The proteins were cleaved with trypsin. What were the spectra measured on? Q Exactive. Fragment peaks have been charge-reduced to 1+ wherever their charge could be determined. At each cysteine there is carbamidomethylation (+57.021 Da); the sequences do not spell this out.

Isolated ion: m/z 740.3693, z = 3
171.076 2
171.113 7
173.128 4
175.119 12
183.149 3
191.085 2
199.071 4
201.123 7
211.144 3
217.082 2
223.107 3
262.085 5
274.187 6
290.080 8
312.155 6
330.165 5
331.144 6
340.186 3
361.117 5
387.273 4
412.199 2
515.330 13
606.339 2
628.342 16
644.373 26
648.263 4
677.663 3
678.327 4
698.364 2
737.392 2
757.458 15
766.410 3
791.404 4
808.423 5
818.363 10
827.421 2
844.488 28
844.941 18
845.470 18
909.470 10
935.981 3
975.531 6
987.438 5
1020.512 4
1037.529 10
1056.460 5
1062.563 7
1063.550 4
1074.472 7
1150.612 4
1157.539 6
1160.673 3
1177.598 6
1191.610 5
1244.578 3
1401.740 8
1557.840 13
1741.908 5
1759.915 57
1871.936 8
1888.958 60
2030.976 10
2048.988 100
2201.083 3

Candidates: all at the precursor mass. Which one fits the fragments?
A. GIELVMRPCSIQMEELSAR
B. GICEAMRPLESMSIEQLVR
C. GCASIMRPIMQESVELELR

B (GICEAMRPLESMSIEQLVR). The matched b and y ions number 3 for A, 21 for B and 2 for C.

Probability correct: 99%
Fragment assignments:
171.113 b2
173.128 internal SI-CO
175.119 y1
183.149 internal PL-CO
199.071 internal ES-H2O
201.123 internal SI
211.144 internal PL
217.082 internal ES
262.085 internal CE-CO
274.187 y2
290.080 internal CE
312.155 internal LES-H2O
330.165 internal LES
331.144 b3
340.186 internal PLE
361.117 internal CEA
387.273 y3
515.330 y4
644.373 y5
757.458 y6
818.363 b7
844.488 y7
844.941 y14^2
935.981 y16-H2O^2
975.531 y8
1062.563 y9
1157.539 b10
1191.610 y10
1244.578 b11
1401.740 y12
1557.840 y13
1741.908 y15-H2O
1759.915 y15
1871.936 y16-NH3
1888.958 y16
2030.976 y17-H2O
2048.988 y17